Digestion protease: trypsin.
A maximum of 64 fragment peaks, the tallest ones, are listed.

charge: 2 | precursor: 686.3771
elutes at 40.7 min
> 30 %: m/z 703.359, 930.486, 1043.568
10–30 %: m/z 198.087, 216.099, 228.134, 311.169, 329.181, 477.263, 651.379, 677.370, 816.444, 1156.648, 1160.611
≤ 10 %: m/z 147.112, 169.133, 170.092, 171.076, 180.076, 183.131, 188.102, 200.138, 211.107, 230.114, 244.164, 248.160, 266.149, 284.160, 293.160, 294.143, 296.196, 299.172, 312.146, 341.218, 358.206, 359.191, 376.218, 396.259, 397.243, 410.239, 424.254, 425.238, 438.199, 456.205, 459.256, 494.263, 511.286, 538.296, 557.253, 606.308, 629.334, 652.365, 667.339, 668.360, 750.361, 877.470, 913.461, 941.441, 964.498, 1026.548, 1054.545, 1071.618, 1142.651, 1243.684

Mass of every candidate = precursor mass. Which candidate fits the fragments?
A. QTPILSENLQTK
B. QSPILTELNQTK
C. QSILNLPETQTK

C fits best. The matched b and y ions number 6 for A, 6 for B and 13 for C.

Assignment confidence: 99%
Peaks accounted for: y1 147.112, y2 248.160, y3 376.218, y4 477.263, y5 606.308, y6 703.359, y7 816.444, y8 930.486, y9 1043.568, y10 1156.648, y11 1243.684, b2 216.099, b3 329.181, y3-H2O 358.206, y3-NH3 359.191, y4-H2O 459.256, y8-NH3 913.461, y9-NH3 1026.548, b2-H2O 198.087, b3-H2O 311.169, b4-H2O 424.254, b4-NH3 425.238, b5-H2O 538.296, b6-H2O 651.379, b6-NH3 652.365, b8-H2O 877.470, a2 188.102, precursor-H2O^2 677.370, internal LN-CO 200.138, internal LN 228.134, internal TQ 230.114, internal ILN 341.218, internal PETQ 456.205, internal PETQT 557.253